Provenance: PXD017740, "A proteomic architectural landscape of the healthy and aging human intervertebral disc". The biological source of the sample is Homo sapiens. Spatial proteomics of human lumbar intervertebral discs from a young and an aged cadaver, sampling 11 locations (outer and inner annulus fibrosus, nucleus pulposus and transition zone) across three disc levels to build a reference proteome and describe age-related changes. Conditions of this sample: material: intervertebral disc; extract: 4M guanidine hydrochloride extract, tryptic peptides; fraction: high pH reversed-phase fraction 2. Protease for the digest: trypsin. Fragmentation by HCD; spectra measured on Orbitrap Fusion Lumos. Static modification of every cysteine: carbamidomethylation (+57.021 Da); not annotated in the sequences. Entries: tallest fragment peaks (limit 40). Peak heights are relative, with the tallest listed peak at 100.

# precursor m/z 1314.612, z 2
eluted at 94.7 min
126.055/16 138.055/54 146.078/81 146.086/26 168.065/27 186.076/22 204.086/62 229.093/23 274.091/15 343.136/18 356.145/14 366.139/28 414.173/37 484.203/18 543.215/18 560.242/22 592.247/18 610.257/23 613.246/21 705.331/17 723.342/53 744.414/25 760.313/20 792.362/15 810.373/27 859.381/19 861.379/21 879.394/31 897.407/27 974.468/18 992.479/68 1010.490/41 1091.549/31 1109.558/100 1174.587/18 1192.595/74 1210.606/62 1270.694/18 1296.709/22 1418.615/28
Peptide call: EQQSHLSSIVTPEEQEFVNNNAQ (very likely, 90%)
Mods: none
Chemical formula: C110H170N32O43
Explained intensity: 63%
Bonds covered: 8 of 22
From protein: Aggrecan core protein (ACAN, P16112)
Position in protein: 2350-2372
Organism: Homo sapiens
Measured neutral mass: 2627.209 Da
Fragment ions: 560.242: y(5), 1418.615: y(12), 610.257: b(5), 723.342: b(6), 810.373: b(7), 897.407: b(8), 1010.490: b(9), 1109.558: b(10), 1210.606: b(11), 543.215: y(5)-17, 592.247: b(5)-18, 705.331: b(6)-18, 792.362: b(7)-18, 879.394: b(8)-18, 992.479: b(9)-18, 1091.549: b(10)-18, 1192.595: b(11)-18, 229.093: internal-NN, 343.136: internal-NNN, 356.145: internal-PEE, 414.173: internal-NNNA, 484.203: internal-PEEQ, 613.246: internal-PEEQE, 760.313: internal-PEEQEF